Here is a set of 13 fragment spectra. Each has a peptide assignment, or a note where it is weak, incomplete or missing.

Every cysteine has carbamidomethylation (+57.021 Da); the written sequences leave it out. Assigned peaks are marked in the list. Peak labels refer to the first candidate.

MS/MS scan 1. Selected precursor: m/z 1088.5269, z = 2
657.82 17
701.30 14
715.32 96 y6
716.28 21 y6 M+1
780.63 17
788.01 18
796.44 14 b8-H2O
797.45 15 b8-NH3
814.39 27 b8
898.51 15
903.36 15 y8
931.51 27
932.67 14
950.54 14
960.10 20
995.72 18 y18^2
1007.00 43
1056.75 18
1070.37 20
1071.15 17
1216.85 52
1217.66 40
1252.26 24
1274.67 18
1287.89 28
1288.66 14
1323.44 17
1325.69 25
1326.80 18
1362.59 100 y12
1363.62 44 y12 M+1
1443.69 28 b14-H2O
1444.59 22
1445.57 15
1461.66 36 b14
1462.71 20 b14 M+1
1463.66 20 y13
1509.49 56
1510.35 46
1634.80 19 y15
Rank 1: SVLLEGNTPSQM[+15.9949]STPNLDEK (very likely, 90%)

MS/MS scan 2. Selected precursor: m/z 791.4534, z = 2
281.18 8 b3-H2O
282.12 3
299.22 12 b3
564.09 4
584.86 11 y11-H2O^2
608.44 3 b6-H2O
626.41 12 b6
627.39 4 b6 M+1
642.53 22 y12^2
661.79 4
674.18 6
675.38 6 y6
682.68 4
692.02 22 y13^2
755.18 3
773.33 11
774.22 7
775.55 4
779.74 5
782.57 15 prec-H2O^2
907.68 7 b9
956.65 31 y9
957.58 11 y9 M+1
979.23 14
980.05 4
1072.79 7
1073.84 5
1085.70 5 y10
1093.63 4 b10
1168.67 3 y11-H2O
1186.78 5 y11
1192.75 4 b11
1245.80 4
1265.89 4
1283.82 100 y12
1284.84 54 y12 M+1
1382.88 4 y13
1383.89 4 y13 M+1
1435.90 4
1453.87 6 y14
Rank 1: KAVPTEPAIWVTAAK (near certain, 99%)

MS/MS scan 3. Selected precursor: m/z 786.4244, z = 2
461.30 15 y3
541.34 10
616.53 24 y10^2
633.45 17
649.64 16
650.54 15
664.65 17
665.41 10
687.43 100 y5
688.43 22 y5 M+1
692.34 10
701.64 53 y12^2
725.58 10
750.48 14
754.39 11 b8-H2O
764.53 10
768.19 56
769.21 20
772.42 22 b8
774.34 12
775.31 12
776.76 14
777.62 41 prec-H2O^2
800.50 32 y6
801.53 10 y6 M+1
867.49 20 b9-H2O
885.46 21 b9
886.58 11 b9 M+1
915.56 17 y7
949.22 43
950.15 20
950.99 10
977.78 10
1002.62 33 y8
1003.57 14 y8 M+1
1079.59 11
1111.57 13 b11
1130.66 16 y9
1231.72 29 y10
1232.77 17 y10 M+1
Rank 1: GIGLTQSDIPEWKK (near certain, 99%)

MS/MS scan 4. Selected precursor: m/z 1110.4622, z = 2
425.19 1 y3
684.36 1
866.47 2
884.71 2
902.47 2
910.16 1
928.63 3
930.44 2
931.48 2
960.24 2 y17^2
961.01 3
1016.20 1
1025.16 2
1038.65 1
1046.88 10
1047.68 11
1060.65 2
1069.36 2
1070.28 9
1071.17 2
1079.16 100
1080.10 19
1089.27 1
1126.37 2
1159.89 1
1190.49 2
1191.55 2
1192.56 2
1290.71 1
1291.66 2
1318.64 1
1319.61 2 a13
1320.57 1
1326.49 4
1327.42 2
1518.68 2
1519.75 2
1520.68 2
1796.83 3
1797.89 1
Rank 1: TAETGLEAEKMEGGM[+15.9949]EDM[+15.9949]MK (toss-up, 40%); else TAETGLEAEKMEGGM[+15.9949]EDMM[+15.9949]K (toss-up, 40%); else TAETGLEAEKMEGGMEDM[+15.9949]M[+15.9949]K (long shot, 5%)

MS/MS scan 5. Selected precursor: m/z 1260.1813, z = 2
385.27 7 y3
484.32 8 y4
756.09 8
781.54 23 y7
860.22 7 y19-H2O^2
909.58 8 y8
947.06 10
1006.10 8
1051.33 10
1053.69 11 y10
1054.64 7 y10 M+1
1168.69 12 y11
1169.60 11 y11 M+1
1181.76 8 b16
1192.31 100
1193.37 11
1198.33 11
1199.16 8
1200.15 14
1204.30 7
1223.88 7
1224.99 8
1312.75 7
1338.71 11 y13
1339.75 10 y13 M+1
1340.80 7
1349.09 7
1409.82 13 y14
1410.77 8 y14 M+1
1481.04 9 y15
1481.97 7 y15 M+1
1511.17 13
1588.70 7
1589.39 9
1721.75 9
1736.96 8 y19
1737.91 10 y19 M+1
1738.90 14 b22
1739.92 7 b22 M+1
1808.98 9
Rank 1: LTAAAGGVAAGGAAAAAVDGSQPTVVPLR (very likely, 90%)

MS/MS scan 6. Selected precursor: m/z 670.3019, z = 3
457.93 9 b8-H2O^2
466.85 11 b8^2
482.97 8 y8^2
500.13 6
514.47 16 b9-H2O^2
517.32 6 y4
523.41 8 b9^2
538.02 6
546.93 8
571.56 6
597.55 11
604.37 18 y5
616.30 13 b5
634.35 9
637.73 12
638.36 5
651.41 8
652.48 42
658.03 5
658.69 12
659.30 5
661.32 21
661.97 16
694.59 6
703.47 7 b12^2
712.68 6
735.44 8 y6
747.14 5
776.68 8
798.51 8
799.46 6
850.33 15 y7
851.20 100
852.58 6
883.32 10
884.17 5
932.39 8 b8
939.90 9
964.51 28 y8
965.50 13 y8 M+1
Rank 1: THVM[+15.9949]MTNTLNDMSDLNR (toss-up, 45%); else THVMM[+15.9949]TNTLNDMSDLNR (toss-up, 45%)

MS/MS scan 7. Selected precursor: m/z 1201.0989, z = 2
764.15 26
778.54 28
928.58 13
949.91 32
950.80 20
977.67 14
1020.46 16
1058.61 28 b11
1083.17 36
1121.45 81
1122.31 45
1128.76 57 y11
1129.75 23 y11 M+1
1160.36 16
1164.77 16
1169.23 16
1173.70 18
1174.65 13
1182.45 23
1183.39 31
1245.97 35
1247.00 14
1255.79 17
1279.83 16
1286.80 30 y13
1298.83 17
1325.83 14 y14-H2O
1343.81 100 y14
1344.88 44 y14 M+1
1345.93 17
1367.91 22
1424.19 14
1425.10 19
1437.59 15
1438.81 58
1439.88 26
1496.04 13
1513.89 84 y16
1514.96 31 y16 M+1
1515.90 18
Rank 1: AGGPVDMM[+15.9949]LGIGGTPEGVIAACALK (long shot, 30%); else AGGPVDM[+15.9949]MLGIGGTPEGVIAACALK (long shot, 30%)

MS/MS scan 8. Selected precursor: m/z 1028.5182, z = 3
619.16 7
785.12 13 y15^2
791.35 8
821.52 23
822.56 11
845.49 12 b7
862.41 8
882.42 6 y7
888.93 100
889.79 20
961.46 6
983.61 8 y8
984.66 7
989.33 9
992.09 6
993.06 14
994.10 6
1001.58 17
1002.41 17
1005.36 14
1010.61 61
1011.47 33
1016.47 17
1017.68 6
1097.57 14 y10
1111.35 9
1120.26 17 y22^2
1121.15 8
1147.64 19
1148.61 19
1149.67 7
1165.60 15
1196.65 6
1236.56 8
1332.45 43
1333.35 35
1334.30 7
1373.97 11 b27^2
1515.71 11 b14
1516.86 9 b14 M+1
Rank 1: LVLYVQEPGAATSWPDSTAGGTGFVQIYR (toss-up, 60%)

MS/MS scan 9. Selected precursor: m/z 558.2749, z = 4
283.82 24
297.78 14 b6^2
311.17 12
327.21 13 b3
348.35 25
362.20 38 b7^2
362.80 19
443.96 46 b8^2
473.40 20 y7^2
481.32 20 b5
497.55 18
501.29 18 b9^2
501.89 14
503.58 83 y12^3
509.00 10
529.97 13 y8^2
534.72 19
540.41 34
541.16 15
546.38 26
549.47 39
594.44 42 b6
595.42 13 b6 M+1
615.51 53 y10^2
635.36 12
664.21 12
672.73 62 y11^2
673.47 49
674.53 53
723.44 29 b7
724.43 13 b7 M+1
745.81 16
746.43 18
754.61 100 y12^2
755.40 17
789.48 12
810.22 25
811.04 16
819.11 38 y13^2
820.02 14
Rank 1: ARVPGIEYDNGLNNNYHQR (very likely, 90%)

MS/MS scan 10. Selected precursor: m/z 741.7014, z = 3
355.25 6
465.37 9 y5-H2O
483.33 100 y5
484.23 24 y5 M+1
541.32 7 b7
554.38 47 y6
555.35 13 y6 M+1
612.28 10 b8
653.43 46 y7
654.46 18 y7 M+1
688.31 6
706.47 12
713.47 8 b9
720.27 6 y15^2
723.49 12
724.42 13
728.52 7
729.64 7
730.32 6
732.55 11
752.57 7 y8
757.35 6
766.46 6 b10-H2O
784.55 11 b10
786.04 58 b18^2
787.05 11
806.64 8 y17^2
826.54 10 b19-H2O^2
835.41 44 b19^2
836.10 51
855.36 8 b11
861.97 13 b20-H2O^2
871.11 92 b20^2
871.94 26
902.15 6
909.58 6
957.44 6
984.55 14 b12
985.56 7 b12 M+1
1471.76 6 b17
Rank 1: GQAAAAAATAAEGGEDEVVAPPAAK (very likely, 90%)

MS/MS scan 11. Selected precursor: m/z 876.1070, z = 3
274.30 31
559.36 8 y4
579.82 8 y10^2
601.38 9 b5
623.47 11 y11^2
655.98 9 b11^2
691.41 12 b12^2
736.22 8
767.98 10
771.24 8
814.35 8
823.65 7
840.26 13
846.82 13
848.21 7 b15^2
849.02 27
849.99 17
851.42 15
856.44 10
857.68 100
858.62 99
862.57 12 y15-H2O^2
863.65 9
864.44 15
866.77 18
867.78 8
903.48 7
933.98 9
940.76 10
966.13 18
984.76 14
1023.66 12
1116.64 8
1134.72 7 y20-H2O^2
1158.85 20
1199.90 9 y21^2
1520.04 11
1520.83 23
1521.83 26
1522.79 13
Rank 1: NLIMENAVYYVASPEACAAILWK (toss-up, 60%)

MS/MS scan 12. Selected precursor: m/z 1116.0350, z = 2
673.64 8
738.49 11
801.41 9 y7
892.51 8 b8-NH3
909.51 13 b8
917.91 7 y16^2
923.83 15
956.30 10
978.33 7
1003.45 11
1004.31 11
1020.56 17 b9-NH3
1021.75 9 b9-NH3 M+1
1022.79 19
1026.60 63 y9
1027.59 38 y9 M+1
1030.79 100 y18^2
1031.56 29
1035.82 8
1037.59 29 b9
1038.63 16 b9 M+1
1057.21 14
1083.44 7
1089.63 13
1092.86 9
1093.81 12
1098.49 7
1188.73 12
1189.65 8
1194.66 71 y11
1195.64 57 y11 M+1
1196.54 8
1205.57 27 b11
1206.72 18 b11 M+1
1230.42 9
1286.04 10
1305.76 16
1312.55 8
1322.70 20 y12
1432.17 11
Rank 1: GNPQQQQQQPAPQQQQQGGR (very likely, 90%)

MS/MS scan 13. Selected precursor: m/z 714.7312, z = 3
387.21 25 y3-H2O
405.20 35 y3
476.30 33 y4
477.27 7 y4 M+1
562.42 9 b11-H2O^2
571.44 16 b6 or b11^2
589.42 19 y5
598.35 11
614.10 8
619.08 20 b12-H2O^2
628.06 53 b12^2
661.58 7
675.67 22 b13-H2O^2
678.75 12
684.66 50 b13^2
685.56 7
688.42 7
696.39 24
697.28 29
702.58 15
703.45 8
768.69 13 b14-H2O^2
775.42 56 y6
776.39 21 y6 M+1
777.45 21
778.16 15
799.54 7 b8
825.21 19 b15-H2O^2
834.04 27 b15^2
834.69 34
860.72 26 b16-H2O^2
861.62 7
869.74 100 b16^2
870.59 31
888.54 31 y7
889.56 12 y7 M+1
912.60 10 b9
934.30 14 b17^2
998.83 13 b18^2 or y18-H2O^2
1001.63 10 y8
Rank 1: KGTGVQDLLTQLLWLAEEK (near certain, 99%)

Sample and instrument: Material from Chlamydomonas reinhardtii was analysed. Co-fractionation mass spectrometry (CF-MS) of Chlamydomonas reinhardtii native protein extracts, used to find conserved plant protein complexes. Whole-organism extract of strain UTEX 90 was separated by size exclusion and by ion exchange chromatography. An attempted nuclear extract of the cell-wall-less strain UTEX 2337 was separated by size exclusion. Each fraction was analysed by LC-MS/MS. The peptides result from digestion with trypsin. Fragment m/z values are accurate only to about 0.5.